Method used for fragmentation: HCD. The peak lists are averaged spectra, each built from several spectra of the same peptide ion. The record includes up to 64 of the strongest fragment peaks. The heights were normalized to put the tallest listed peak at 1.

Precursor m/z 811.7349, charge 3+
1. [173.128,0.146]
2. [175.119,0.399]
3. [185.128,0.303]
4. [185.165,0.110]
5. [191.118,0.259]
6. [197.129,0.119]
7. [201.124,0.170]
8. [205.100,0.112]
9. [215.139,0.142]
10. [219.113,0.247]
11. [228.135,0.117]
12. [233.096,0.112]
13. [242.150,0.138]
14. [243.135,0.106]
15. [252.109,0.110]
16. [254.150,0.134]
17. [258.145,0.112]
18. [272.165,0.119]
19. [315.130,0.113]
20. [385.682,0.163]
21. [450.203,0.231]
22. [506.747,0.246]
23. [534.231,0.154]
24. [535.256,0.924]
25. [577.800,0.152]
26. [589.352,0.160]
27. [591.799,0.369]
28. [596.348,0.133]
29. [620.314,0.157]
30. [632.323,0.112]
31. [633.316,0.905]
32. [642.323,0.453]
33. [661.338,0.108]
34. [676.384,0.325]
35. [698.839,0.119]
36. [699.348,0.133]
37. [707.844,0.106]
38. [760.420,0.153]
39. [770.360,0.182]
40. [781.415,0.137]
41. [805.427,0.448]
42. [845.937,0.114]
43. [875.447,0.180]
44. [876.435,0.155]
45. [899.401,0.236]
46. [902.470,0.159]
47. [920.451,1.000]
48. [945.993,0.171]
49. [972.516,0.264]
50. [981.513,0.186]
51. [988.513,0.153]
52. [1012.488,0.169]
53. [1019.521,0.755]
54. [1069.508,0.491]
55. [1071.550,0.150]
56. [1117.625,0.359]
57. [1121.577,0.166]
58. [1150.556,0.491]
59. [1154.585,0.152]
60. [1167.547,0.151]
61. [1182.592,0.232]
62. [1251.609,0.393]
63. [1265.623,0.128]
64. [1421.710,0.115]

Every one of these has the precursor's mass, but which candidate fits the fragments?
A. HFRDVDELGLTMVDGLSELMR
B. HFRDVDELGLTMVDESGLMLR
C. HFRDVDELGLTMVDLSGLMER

Result: B, HFRDVDELGLTMVDESGLMLR.

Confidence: almost certain, 99%
Interpreted peaks:
| m/z | ion |
|---|---|
| 175.119 | y(1) |
| 197.129 | internal LT-18 |
| 205.100 | internal TM-28 |
| 215.139 | internal LT |
| 233.096 | internal TM |
| 243.135 | internal EL |
| 254.150 | internal GLT-18 |
| 258.145 | internal SGL |
| 272.165 | internal GLT |
| 385.682 | b(6)^2 |
| 450.203 | b(7)^2 |
| 506.747 | b(8)^2 |
| 535.256 | b(9)^2 |
| 589.352 | y(5) |
| 591.799 | b(10)^2 |
| 633.316 | b(11)-18^2 |
| 642.323 | b(11)^2 |
| 676.384 | y(6) |
| 698.839 | b(12)-18^2 |
| 699.348 | b(12)-18^2 13C |
| 707.844 | b(12)^2 |
| 770.360 | b(6) |
| 805.427 | y(7) |
| 899.401 | b(7) |
| 920.451 | y(8) |
| 1012.488 | b(8) |
| 1019.521 | y(9) |
| 1069.508 | b(9) |
| 1150.556 | y(10) |
| 1154.585 | a(10) |
| 1182.592 | b(10) |
| 1251.609 | y(11) |
| 1265.623 | b(11)-18 |
| 1421.710 | y(13) |